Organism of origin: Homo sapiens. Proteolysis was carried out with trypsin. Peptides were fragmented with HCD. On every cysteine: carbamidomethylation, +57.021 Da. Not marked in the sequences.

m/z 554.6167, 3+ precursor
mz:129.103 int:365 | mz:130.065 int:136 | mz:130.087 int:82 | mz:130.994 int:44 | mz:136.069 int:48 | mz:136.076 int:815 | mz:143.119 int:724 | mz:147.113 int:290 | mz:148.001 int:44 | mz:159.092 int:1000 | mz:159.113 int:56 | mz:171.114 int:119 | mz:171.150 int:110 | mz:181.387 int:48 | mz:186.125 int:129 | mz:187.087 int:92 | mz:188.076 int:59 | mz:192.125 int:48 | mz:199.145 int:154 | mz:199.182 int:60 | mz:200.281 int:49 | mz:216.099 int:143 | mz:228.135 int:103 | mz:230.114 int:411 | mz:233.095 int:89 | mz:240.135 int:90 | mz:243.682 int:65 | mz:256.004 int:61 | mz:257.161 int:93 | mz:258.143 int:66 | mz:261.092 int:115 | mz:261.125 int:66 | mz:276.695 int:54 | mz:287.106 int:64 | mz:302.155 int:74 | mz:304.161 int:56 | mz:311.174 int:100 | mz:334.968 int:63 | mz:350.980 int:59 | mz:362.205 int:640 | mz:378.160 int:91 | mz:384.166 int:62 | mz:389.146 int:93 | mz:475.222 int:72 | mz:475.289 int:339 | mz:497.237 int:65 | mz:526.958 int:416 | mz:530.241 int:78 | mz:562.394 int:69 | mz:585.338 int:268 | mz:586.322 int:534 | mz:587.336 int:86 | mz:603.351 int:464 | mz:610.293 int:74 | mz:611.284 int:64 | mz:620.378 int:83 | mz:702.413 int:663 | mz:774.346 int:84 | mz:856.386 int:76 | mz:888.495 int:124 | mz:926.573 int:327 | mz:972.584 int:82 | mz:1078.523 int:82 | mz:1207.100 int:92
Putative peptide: AVMEQSGAWVQLSQK
Estimated probability: 99%
Calculated monoisotopic mass: 1660.8243 Da | Precursor mass error: +2.4 ppm | Explained intensity: 57% | Bonds covered: 8 of 14
Annotated peaks:
159.092 W immonium
143.119 a2+
702.413 y6+
362.205 y3+
586.322 y5-NH3+
603.351 y5+
129.103 y1-H2O+
475.289 y4+
147.113 y1+
585.338 y5-H2O+
216.099 QS internal
888.495 y7+
171.114 b2+
261.092 ME internal
228.135 VQ internal
257.161 y2-H2O+
233.095 ME-CO internal
774.346 b8+
130.087 y1-NH3+
302.155 b3+
258.143 y2-NH3+